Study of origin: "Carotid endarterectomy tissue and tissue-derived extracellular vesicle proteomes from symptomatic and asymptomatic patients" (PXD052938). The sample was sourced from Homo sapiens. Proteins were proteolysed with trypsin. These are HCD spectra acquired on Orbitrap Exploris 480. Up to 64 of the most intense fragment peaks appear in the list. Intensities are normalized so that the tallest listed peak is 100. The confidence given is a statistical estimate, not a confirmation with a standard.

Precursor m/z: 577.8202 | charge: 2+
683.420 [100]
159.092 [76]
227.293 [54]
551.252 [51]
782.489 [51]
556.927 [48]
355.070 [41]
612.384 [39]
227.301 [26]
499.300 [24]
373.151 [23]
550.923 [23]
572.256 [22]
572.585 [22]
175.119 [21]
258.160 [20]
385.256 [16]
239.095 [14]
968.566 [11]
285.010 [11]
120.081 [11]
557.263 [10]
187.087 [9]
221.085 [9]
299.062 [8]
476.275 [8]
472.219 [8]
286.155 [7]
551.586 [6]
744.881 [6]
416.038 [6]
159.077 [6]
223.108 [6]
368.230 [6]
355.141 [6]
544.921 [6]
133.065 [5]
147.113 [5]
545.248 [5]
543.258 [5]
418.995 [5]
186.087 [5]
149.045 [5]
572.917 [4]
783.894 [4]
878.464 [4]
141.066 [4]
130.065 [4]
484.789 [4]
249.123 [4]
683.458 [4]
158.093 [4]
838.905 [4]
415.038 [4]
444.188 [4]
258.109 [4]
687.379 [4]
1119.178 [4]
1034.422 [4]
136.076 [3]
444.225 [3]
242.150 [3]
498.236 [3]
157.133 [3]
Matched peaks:
158.093	y(1)-17
159.077	a(2)
159.092	W immonium
175.119	y(1)
258.160	int(WV-28)
286.155	int(WV)
355.141	b(3)-18
368.230	y(3)-17
373.151	b(3)
385.256	y(3)
444.225	a(4)
472.219	b(4)
476.275	y(8)-17^2
484.789	y(8)^2
499.300	y(4)
543.258	b(5)
612.384	y(5)
683.420	y(6)
782.489	y(7)
968.566	y(8)
Matches:
- GEWVALNPLR (0.99)
Chemical formula: C53H83N15O14 | Mass error: +1.3 ppm | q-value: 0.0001